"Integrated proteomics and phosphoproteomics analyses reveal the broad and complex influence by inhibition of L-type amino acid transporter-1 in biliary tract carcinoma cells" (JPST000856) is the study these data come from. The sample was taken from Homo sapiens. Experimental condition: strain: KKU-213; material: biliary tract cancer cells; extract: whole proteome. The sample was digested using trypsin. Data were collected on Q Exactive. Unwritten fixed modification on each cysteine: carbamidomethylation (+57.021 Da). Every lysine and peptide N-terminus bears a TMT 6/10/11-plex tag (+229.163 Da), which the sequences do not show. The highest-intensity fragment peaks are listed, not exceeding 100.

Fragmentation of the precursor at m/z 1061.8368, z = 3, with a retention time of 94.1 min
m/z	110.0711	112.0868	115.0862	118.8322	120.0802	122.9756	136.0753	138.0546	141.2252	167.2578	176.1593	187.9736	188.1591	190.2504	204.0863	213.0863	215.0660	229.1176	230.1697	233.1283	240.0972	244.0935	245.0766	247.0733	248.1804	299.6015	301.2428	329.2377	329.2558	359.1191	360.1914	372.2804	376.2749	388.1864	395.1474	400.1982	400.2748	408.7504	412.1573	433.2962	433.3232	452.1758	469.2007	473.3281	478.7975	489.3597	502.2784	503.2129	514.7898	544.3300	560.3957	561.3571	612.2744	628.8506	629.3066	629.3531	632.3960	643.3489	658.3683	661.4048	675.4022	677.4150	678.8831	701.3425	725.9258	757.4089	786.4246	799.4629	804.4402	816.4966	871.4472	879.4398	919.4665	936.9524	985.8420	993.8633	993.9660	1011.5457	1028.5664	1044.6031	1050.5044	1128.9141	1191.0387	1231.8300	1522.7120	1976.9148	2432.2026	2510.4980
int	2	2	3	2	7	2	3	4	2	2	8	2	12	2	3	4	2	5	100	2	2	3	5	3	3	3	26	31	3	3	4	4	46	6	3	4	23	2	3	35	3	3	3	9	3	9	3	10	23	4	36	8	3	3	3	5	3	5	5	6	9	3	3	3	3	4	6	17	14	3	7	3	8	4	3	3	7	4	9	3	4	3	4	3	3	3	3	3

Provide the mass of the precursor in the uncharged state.
In daltons, 3182.489, from (m/z − 1.00728) × 3.

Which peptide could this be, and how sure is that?
  VAPYRPDQQVEEDDDFMDENQGK (99%)

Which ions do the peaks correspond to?
112.0868 Imm-R-NH3, 120.0802 Imm-F, 136.0753 Imm-Y, 213.0863 int PD, 229.1176 int VE, 230.1697 cleaved tag, 244.0935 int DQ, 245.0766 int ED, 247.0733 int MD, 301.2428 a1+, 329.2377 b1+, 359.1191 int DEN, 372.2804 a2+, 376.2749 y1+, 400.2748 b2+, 408.7504 b5++, 433.2962 y2+, 469.2007 int PDQQ, 514.7898 b7++, 544.3300 y3-NH3+, 561.3571 y3+, 629.3066 int PYRPD, 658.3683 y4-NH3+, 675.4022 y4+, 786.4246 y5-H2O+, 799.4629 b5-NH3+, 804.4402 y5+, 816.4966 b5+, 919.4665 y6+, 993.9660 b15++, 1011.5457 b7-NH3+, 1028.5664 b7+, 1050.5044 y7+

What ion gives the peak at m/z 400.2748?
The m/z 400.2748 peak is b2+, meaning the first 2 residues (VA), charge 1+.

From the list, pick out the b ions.
b1, b2, b5, b7 and b15.